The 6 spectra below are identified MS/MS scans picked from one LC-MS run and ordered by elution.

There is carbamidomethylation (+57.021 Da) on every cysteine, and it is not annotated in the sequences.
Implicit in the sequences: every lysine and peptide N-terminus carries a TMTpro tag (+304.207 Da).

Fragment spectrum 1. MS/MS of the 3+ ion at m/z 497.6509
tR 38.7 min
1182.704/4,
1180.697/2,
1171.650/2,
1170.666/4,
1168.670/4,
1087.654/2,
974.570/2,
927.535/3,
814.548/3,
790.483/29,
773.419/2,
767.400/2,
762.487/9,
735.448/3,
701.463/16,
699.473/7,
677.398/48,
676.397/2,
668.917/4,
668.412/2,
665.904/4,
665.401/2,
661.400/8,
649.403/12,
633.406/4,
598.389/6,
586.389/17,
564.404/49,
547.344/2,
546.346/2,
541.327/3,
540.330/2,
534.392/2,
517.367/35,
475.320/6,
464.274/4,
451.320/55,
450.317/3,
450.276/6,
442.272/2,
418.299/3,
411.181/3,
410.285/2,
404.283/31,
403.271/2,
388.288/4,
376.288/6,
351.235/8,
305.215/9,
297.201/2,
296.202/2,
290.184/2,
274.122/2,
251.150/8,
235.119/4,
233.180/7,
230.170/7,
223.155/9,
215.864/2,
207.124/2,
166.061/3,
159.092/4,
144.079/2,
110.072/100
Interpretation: VLCLHLK [99%]
Theoretical neutral mass: 1489.9300 Da
Assignments:
1182.704/4 (?),
1180.697/2 (?),
1171.650/2 (?),
1170.666/4 (?),
1168.670/4 (?),
1087.654/2 (y6),
974.570/2 (y5),
927.535/3 (b5),
814.548/3 (y4),
790.483/29 (b4),
773.419/2 (?),
767.400/2 (?),
762.487/9 (a4),
735.448/3 (?),
701.463/16 (y3),
699.473/7 (?),
677.398/48 (b3),
676.397/2 (?),
668.917/4 (?),
668.412/2 (?),
665.904/4 (?),
665.401/2 (?),
661.400/8 (?),
649.403/12 (a3),
633.406/4 (?),
598.389/6 (?),
586.389/17 (?),
564.404/49 (y2),
547.344/2 (?),
546.346/2 (?),
541.327/3 (?),
540.330/2 (?),
534.392/2 (?),
517.367/35 (b2),
475.320/6 (?),
464.274/4 (b5^2),
451.320/55 (y1),
450.317/3 (?),
450.276/6 (?),
442.272/2 (?),
418.299/3 (?),
411.181/3 (internal-CLH),
410.285/2 (?),
404.283/31 (b1),
403.271/2 (?),
388.288/4 (?),
376.288/6 (a1),
351.235/8 (y3^2),
305.215/9 (cleaved tag),
297.201/2 (?),
296.202/2 (?),
290.184/2 (?),
274.122/2 (internal-LC),
251.150/8 (internal-LH),
235.119/4 (?),
233.180/7 (?),
230.170/7 (?),
223.155/9 (internal-LH-CO),
215.864/2 (?),
207.124/2 (?),
166.061/3 (?),
159.092/4 (?),
144.079/2 (?),
110.072/100 (H immonium)

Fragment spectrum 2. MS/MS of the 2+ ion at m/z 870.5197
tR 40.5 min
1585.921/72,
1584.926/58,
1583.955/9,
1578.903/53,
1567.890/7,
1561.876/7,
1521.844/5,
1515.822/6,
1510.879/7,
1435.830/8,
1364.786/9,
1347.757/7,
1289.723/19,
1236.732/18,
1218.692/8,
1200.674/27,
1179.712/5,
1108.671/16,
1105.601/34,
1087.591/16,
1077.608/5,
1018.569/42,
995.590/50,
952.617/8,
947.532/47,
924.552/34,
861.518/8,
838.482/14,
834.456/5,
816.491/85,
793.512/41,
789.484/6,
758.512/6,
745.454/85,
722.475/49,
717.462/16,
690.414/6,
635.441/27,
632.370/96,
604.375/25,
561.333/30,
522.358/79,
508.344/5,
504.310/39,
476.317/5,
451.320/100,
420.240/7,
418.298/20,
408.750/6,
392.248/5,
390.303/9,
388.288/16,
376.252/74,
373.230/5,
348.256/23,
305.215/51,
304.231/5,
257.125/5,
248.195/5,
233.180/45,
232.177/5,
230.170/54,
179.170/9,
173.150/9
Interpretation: AQGAIAMASIAK [99%]
Theoretical neutral mass: 1739.0261 Da
Assignments:
1585.921/72 (?),
1584.926/58 (?),
1583.955/9 (?),
1578.903/53 (?),
1567.890/7 (?),
1561.876/7 (?),
1521.844/5 (?),
1515.822/6 (?),
1510.879/7 (?),
1435.830/8 (?),
1364.786/9 (y11),
1347.757/7 (y11-NH3),
1289.723/19 (b11),
1236.732/18 (y10),
1218.692/8 (b10),
1200.674/27 (b10-H2O),
1179.712/5 (y9),
1108.671/16 (y8),
1105.601/34 (b9),
1087.591/16 (b9-H2O),
1077.608/5 (a9),
1018.569/42 (b8),
995.590/50 (y7),
952.617/8 (?),
947.532/47 (b7),
924.552/34 (y6),
861.518/8 (prec-H2O^2),
838.482/14 (?),
834.456/5 (?),
816.491/85 (b6),
793.512/41 (y5),
789.484/6 (?),
758.512/6 (?),
745.454/85 (b5),
722.475/49 (y4),
717.462/16 (a5),
690.414/6 (?),
635.441/27 (y3),
632.370/96 (b4),
604.375/25 (a4),
561.333/30 (b3),
522.358/79 (y2),
508.344/5 (?),
504.310/39 (b2),
476.317/5 (a2),
451.320/100 (y1),
420.240/7 (?),
418.298/20 (?),
408.750/6 (?),
392.248/5 (?),
390.303/9 (?),
388.288/16 (?),
376.252/74 (b1),
373.230/5 (?),
348.256/23 (a1),
305.215/51 (cleaved tag),
304.231/5 (?),
257.125/5 (internal-QGA),
248.195/5 (?),
233.180/45 (?),
232.177/5 (?),
230.170/54 (?),
179.170/9 (?),
173.150/9 (?)

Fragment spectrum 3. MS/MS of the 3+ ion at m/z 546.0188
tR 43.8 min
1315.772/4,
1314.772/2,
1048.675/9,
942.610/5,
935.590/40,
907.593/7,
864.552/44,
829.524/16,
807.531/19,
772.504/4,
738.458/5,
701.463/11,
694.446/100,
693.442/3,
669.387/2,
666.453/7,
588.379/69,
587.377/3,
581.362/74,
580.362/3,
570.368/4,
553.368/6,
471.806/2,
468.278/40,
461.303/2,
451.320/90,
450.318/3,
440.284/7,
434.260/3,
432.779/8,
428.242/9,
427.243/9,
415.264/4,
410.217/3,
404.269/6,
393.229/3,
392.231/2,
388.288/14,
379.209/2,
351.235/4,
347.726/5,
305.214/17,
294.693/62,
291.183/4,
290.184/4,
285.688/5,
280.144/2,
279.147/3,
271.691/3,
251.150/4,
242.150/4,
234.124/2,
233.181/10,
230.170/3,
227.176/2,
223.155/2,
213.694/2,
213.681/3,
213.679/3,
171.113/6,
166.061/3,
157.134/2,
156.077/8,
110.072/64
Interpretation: YLLLGAIHK [99%]
Theoretical neutral mass: 1635.0369 Da
Assignments:
1315.772/4 (?),
1314.772/2 (?),
1048.675/9 (b7),
942.610/5 (y6),
935.590/40 (b6),
907.593/7 (a6),
864.552/44 (b5),
829.524/16 (y5),
807.531/19 (b4),
772.504/4 (y4),
738.458/5 (?),
701.463/11 (y3),
694.446/100 (b3),
693.442/3 (?),
669.387/2 (?),
666.453/7 (a3),
588.379/69 (y2),
587.377/3 (?),
581.362/74 (b2),
580.362/3 (?),
570.368/4 (y2-H2O),
553.368/6 (a2),
471.806/2 (y6^2),
468.278/40 (b1),
461.303/2 (?),
451.320/90 (y1),
450.318/3 (?),
440.284/7 (a1),
434.260/3 (?),
432.779/8 (?),
428.242/9 (?),
427.243/9 (?),
415.264/4 (y5^2),
410.217/3 (?),
404.269/6 (?),
393.229/3 (?),
392.231/2 (?),
388.288/14 (?),
379.209/2 (internal-GAIH),
351.235/4 (y3^2),
347.726/5 (?),
305.214/17 (cleaved tag),
294.693/62 (y2^2),
291.183/4 (?),
290.184/4 (?),
285.688/5 (?),
280.144/2 (?),
279.147/3 (?),
271.691/3 (?),
251.150/4 (internal-IH),
242.150/4 (internal-LGA),
234.124/2 (?),
233.181/10 (?),
230.170/3 (?),
227.176/2 (internal-LL),
223.155/2 (internal-IH-CO),
213.694/2 (?),
213.681/3 (?),
213.679/3 (?),
171.113/6 (internal-LG),
166.061/3 (?),
157.134/2 (?),
156.077/8 (?),
110.072/64 (H immonium)

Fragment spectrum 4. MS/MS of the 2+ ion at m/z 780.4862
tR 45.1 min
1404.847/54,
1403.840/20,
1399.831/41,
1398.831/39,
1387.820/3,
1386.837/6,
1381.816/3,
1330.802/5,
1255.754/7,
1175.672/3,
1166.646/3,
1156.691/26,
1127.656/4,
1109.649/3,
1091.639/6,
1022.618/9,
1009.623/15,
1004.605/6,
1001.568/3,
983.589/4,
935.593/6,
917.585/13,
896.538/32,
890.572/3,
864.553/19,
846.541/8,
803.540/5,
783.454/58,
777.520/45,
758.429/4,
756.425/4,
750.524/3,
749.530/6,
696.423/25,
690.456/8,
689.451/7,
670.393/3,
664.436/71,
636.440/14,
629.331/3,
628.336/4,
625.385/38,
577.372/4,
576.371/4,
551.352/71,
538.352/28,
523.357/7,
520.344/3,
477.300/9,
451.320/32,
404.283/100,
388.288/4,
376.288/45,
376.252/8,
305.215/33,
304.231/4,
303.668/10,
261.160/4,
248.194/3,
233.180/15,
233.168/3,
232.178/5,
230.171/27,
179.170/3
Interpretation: VFLISASSK [99%]
Theoretical neutral mass: 1558.9580 Da
Assignments:
1404.847/54 (?),
1403.840/20 (?),
1399.831/41 (?),
1398.831/39 (?),
1387.820/3 (?),
1386.837/6 (?),
1381.816/3 (?),
1330.802/5 (?),
1255.754/7 (?),
1175.672/3 (?),
1166.646/3 (?),
1156.691/26 (y8),
1127.656/4 (?),
1109.649/3 (b8),
1091.639/6 (b8-H2O),
1022.618/9 (b7),
1009.623/15 (y7),
1004.605/6 (b7-H2O),
1001.568/3 (?),
983.589/4 (?),
935.593/6 (b6),
917.585/13 (b6-H2O),
896.538/32 (y6),
890.572/3 (?),
864.553/19 (b5),
846.541/8 (b5-H2O),
803.540/5 (?),
783.454/58 (y5),
777.520/45 (b4),
758.429/4 (?),
756.425/4 (?),
750.524/3 (?),
749.530/6 (a4),
696.423/25 (y4),
690.456/8 (?),
689.451/7 (?),
670.393/3 (?),
664.436/71 (b3),
636.440/14 (a3),
629.331/3 (?),
628.336/4 (?),
625.385/38 (y3),
577.372/4 (?),
576.371/4 (?),
551.352/71 (b2),
538.352/28 (y2),
523.357/7 (a2),
520.344/3 (y2-H2O),
477.300/9 (?),
451.320/32 (y1),
404.283/100 (b1),
388.288/4 (?),
376.288/45 (a1),
376.252/8 (?),
305.215/33 (cleaved tag),
304.231/4 (?),
303.668/10 (?),
261.160/4 (internal-FL),
248.194/3 (?),
233.180/15 (?),
233.168/3 (?),
232.178/5 (?),
230.171/27 (?),
179.170/3 (?)

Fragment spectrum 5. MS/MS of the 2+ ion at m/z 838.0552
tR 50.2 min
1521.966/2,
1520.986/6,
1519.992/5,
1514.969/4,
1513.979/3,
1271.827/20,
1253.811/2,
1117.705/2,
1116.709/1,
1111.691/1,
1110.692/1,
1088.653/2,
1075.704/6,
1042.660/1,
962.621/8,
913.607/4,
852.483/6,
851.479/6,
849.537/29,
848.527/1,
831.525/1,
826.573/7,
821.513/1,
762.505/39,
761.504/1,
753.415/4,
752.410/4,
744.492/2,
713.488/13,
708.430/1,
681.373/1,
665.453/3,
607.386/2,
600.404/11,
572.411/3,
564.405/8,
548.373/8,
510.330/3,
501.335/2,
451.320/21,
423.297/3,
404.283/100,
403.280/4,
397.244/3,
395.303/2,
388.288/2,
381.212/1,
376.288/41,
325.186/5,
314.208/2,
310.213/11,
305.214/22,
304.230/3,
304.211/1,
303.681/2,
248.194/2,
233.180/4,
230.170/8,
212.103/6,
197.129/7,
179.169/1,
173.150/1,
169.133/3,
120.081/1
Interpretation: VPVLISPTLK [99%]
Theoretical neutral mass: 1674.0941 Da
Assignments:
1521.966/2 (?),
1520.986/6 (?),
1519.992/5 (?),
1514.969/4 (?),
1513.979/3 (?),
1271.827/20 (y9),
1253.811/2 (y9-H2O),
1117.705/2 (?),
1116.709/1 (?),
1111.691/1 (?),
1110.692/1 (?),
1088.653/2 (?),
1075.704/6 (y7),
1042.660/1 (?),
962.621/8 (y6),
913.607/4 (b6),
852.483/6 (?),
851.479/6 (?),
849.537/29 (y5),
848.527/1 (?),
831.525/1 (y5-H2O),
826.573/7 (b5),
821.513/1 (?),
762.505/39 (y4),
761.504/1 (?),
753.415/4 (?),
752.410/4 (?),
744.492/2 (y4-H2O),
713.488/13 (b4),
708.430/1 (?),
681.373/1 (?),
665.453/3 (y3),
607.386/2 (internal-PVLISP),
600.404/11 (b3),
572.411/3 (a3),
564.405/8 (y2),
548.373/8 (?),
510.330/3 (internal-PVLIS),
501.335/2 (b2),
451.320/21 (y1),
423.297/3 (internal-PVLI),
404.283/100 (b1),
403.280/4 (?),
397.244/3 (?),
395.303/2 (?),
388.288/2 (?),
381.212/1 (?),
376.288/41 (a1),
325.186/5 (?),
314.208/2 (internal-LIS),
310.213/11 (internal-PVL),
305.214/22 (cleaved tag),
304.230/3 (?),
304.211/1 (?),
303.681/2 (?),
248.194/2 (?),
233.180/4 (?),
230.170/8 (?),
212.103/6 (?),
197.129/7 (internal-PV),
179.169/1 (?),
173.150/1 (?),
169.133/3 (internal-PV-CO),
120.081/1 (?)

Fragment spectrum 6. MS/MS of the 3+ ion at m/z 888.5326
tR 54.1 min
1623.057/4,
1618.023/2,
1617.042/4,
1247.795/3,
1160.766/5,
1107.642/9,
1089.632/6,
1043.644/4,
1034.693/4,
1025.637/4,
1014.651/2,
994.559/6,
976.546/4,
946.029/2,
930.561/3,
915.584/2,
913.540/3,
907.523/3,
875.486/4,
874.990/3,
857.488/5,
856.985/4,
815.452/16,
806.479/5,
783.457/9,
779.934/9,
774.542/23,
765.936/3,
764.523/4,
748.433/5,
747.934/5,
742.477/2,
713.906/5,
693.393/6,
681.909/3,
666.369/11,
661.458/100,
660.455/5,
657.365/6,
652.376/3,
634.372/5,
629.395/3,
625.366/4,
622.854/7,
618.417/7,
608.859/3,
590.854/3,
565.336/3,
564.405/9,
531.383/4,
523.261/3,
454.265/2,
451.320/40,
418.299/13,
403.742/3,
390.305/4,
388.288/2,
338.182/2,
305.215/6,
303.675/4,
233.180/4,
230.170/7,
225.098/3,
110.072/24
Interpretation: LM[Oxidation]QITSLHSLNAFLLPIK [99%]
Theoretical neutral mass: 2662.5741 Da
Assignments:
1623.057/4 (?),
1618.023/2 (?),
1617.042/4 (?),
1247.795/3 (?),
1160.766/5 (?),
1107.642/9 (b7),
1089.632/6 (b7-H2O),
1043.644/4 (b7-CH4SO),
1034.693/4 (y6),
1025.637/4 (?),
1014.651/2 (?),
994.559/6 (b6),
976.546/4 (b6-H2O),
946.029/2 (?),
930.561/3 (b6-CH4SO),
915.584/2 (?),
913.540/3 (?),
907.523/3 (b5),
875.486/4 (?),
874.990/3 (?),
857.488/5 (?),
856.985/4 (?),
815.452/16 (b12^2),
806.479/5 (b4),
783.457/9 (?),
779.934/9 (b11^2),
774.542/23 (y4),
765.936/3 (?),
764.523/4 (?),
748.433/5 (?),
747.934/5 (?),
742.477/2 (b4-CH4SO),
713.906/5 (b10-H2O^2),
693.393/6 (b3),
681.909/3 (?),
666.369/11 (b9^2),
661.458/100 (y3),
660.455/5 (?),
657.365/6 (b9-H2O^2),
652.376/3 (?),
634.372/5 (?),
629.395/3 (b3-CH4SO),
625.366/4 (?),
622.854/7 (b8^2),
618.417/7 (?),
608.859/3 (?),
590.854/3 (?),
565.336/3 (b2),
564.405/9 (y2),
531.383/4 (?),
523.261/3 (?),
454.265/2 (?),
451.320/40 (y1),
418.299/13 (b1),
403.742/3 (?),
390.305/4 (a1),
388.288/2 (?),
338.182/2 (internal-SLH),
305.215/6 (cleaved tag),
303.675/4 (?),
233.180/4 (?),
230.170/7 (?),
225.098/3 (internal-HS),
110.072/24 (H immonium)

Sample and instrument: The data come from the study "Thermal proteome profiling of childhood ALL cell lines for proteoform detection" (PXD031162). This one is from Homo sapiens. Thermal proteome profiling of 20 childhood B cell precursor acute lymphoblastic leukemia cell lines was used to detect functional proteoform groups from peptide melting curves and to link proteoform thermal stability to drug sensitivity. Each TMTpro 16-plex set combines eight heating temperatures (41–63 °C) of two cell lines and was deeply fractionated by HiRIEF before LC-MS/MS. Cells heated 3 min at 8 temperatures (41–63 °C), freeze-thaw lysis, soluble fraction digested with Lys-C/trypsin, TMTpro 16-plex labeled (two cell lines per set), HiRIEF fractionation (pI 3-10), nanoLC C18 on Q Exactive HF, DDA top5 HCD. Experimental condition: material: cells; health: childhood B cell precursor acute lymphoblastic leukemia; extract: soluble protein after heat treatment; fraction: 56. Cleavage enzyme: trypsin. Fragmentation: HCD; instrument: Q Exactive HF.